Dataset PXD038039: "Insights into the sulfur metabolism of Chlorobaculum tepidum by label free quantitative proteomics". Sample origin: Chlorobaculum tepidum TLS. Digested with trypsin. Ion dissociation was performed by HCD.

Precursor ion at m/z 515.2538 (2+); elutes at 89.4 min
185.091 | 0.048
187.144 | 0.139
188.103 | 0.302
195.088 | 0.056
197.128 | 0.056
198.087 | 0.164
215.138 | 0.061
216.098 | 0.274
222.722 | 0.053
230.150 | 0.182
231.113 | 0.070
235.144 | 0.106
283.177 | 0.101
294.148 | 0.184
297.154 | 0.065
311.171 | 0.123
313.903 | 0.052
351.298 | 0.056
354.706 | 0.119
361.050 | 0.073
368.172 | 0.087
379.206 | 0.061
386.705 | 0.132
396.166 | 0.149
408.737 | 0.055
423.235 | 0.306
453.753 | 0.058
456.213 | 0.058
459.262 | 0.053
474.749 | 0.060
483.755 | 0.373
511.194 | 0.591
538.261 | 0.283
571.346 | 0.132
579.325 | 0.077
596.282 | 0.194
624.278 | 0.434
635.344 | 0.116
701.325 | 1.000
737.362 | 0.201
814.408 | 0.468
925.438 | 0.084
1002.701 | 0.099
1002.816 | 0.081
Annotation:
* 423.235 = y3
* 538.261 = y4
* 701.325 = y5
* 814.408 = y6
* 216.098 = b2
* 198.087 = b2-H2O
* 311.171 = b3-H2O
* 188.103 = a2
Call: NTLYDTFR
Posterior probability: 0.99
Molecular formula: C46H68N12O15 | Calculated mass: 1028.4927 Da | Cleavages seen: 4 of 7 | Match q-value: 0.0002 | Protein: DNA primase (dnaG, Q8KC38) | Location: 187-194 | Residues whose order the peaks leave open: N1-T2, T6-R8